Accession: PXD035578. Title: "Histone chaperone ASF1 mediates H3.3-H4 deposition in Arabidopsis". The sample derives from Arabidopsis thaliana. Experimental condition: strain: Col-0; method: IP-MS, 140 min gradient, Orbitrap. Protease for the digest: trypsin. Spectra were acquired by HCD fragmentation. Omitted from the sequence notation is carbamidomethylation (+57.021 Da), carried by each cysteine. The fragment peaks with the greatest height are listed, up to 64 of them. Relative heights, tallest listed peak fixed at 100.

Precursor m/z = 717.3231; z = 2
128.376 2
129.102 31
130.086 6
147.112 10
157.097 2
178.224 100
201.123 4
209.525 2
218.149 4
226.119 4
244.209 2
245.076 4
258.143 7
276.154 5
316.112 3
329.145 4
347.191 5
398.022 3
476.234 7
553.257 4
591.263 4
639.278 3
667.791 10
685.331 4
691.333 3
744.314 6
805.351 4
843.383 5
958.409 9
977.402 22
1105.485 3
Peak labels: a2 = 129.10 | y1-NH3 = 130.09 | y1 = 147.11 | b2 = 157.10 | int. DE = 245.08 | y2-H2O = 258.14 | y2 = 276.15 | int. DEA = 316.11 | b4 = 329.15 | y3 = 347.19 | y4 = 476.23 | y10++ = 553.26 | y5 = 591.26 | y12++ = 639.28 | y13++ = 667.79 | b8 = 744.31 | y7 = 805.35 | b9 = 843.38 | b10 = 958.41 | y9 = 977.40 | y10 = 1105.49
Ranked matches:
1. VGGDKGDDVDEAEK, 0.99
Chemical formula: C57H92N16O27 | Calculated mass: 1432.6318 Da | Error: -0.1 ppm | Cleavages seen: 11 of 13 | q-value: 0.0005 | Termini: one end was not made by the enzyme